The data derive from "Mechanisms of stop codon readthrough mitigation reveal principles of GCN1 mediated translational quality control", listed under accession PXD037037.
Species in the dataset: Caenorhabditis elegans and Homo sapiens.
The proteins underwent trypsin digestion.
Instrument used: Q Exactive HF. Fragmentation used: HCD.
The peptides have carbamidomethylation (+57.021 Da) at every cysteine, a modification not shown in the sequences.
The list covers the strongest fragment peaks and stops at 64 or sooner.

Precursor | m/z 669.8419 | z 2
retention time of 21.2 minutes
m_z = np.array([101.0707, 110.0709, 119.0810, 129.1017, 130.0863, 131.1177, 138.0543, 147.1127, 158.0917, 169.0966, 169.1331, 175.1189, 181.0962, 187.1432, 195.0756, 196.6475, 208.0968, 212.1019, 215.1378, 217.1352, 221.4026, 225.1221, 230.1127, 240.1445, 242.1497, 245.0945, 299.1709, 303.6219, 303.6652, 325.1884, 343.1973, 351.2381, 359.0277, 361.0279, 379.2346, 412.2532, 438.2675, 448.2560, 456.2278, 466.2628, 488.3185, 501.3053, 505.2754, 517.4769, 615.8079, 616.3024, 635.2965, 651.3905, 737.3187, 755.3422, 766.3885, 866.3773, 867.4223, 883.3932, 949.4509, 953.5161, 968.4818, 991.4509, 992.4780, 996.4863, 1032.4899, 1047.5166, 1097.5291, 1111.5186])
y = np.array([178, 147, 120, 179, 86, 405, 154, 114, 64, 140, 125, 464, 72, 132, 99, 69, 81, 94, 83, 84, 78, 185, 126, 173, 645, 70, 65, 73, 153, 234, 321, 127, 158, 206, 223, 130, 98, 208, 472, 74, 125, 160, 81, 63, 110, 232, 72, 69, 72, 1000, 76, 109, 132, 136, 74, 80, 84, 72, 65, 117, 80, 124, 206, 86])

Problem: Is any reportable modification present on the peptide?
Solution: No, nothing to report.

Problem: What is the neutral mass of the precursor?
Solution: 1337.669 Da, calculated as (m/z − 1.00728) × 2.

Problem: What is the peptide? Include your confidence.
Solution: LQTLQPSDHGSR
Reliability: 0.99

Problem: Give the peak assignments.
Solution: 175.1189 -> y1, 456.2278 -> y4, 755.3422 -> y7, 883.3932 -> y8, 996.4863 -> y9, 1097.5291 -> y10, 242.1497 -> b2, 343.1973 -> b3, 158.0917 -> y1-NH3, 866.3773 -> y8-NH3, 225.1221 -> b2-NH3, 325.1884 -> b3-H2O, 438.2675 -> b4-H2O, 187.1432 -> TL-CO internal, 212.1019 -> QT-H2O internal, 215.1378 -> TL internal, 230.1127 -> QT internal, 101.0707 -> immonium Q, 110.0709 -> immonium H

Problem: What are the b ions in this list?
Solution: b2 and b3.

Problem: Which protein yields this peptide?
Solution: Mitochondrial glycine transporter (SLC25A38, Q96DW6, Homo sapiens), residues 55 to 66.

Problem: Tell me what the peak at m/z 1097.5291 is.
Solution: m/z 1097.5291 is due to y10, that is, the last 10 residues (TLQPSDHGSR), charge 1+.

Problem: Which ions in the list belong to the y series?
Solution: y1, y4, y7, y8, y9 and y10.